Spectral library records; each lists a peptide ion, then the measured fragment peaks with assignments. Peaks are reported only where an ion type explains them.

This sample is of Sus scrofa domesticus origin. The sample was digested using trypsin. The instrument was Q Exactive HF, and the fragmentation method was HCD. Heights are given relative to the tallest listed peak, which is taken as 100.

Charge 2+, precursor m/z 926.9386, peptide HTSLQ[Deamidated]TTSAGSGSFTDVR
158.0918	3	y1-NH3
175.1193	15	y1
211.1196	11	a2
221.1035	7	b2-H2O
239.1139	65	b2
257.1604	3	y2-NH3
274.1874	100	y2
308.1352	6	b3-H2O
326.1444	7	b3
411.2355	4	a4
421.2205	11	b4-H2O
439.2311	7	b4
550.2650	9	b5-H2O
568.2739	19	b5
651.3105	5	b6-H2O
669.3188	5	b6
752.3598	5	b7-H2O
770.3649	4	b7
781.3885	6	y7
839.3887	4	b8-H2O
868.4177	6	y8
917.9307	36	parent-H2O(2+)
918.4319	47	parent-NH3(2+)
996.4770	16	y10
1083.5066	25	y11
1166.5505	3	y12-H2O
1184.5533	19	y12
1285.6044	32	y13
1414.6476	20	y14
1527.7271	9	y15
1528.7264	9	y15+i
1561.6796	6	b16-H2O
1579.6992	11	b16
1596.7633	7	y16-H2O
1597.7446	5	y16-NH3
1614.7673	41	y16
1698.7782	3	y17-NH3
1715.8184	15	y17
Confidence in the match: 0.99

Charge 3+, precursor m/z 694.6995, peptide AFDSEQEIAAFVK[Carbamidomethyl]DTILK
147.1134	7	y1
191.1184	100	a2
199.0714	6	internal SE-H2O
203.0662	6	internal DS
215.1393	5	internal TI
217.0807	7	internal SE
219.1134	29	b2
230.1132	4	internal EQ-CO
235.1089	4	internal FD-CO
240.0980	14	internal EQ-H2O
258.1086	23	internal EQ
260.1975	10	y2
263.1032	16	internal FD
314.0988	11	internal DSE-H2O
332.1092	7	internal DSE
334.1409	13	b3
345.1416	5	internal SEQ
350.1360	4	internal FDS
371.1935	6	internal QEI
437.2765	4	y7(2+)
460.1690	6	internal DSEQ
474.1832	8	internal SEQE
474.3300	8	y4
510.8094	4	y8(2+)
546.3290	8	y9(2+)
581.8468	6	y10(2+)
582.3520	7	y10(2+)+i
589.3583	5	y5
638.3885	7	y11(2+)
702.9100	5	y12(2+)
757.9344	6	y13-H2O(2+)
766.9383	4	y13(2+)
767.4401	7	y13(2+)+i
774.4716	24	y6
873.5407	19	y7
874.9840	7	y15(2+)
932.4827	6	y16(2+)
1020.6084	27	y8
1091.6522	32	y9
1162.6863	53	y10
1275.7751	17	y11
1404.8127	6	y12
1405.8135	7	y12+i
Confidence in the match: 0.85